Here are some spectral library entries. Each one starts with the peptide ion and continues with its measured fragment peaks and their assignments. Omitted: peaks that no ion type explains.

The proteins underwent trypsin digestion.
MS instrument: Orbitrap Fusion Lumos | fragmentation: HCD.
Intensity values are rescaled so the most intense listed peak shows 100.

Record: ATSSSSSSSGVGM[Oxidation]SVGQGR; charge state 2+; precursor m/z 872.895
```text
(1513.647 14.3) "b17"
(1398.637 16.1) "y15"
(1328.567 23.0) "b15"
(1311.592 29.1) "y14"
(1310.555 15.7) "b15-H2O"
(1224.565 30.7) "y13"
(1142.467 12.0) "b13"
(1137.533 36.1) "y12"
(1050.502 42.2) "y11"
(963.471 48.3) "y10"
(938.407 36.1) "b11"
(920.397 21.1) "b11-H2O"
(906.449 15.3) "y9"
(863.889 58.0) "parent-H2O^2+"
(840.895 17.7) "parent-CH4SO^2+"
(807.379 100.0) "y8"
(786.851 22.7) "y17^2+"
(764.306 10.2) "b9-H2O"
(750.357 10.8) "y7"
(743.329 11.6) "y16^2+"
(677.273 9.1) "b8-H2O"
(603.322 26.9) "y6"
(590.242 8.7) "b7-H2O"
(516.290 10.8) "y5"
(417.221 63.9) "y4"
(232.141 28.9) "y2"
```
P(correct): 99%

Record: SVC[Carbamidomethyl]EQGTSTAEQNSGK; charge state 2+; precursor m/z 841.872
```text
(1336.600 26.7) "y13"
(1207.556 37.3) "y12"
(1079.502 89.0) "y11"
(1022.472 27.7) "y10"
(921.424 48.2) "y9"
(834.399 25.9) "y8"
(833.359 67.5) "parent-NH3^2+"
(832.860 55.6) "parent-H2O^2+"
(762.310 15.3) "b7"
(748.818 100.0) "y14^2+"
(740.309 17.4) "y14-NH3^2+"
(733.348 24.3) "y7"
(662.311 25.7) "y6"
(604.238 30.3) "b5"
(533.267 20.3) "y5"
(476.181 17.8) "b4"
(405.209 19.5) "y4"
(347.138 28.2) "b3"
(291.167 16.7) "y3"
```
P(correct): 99%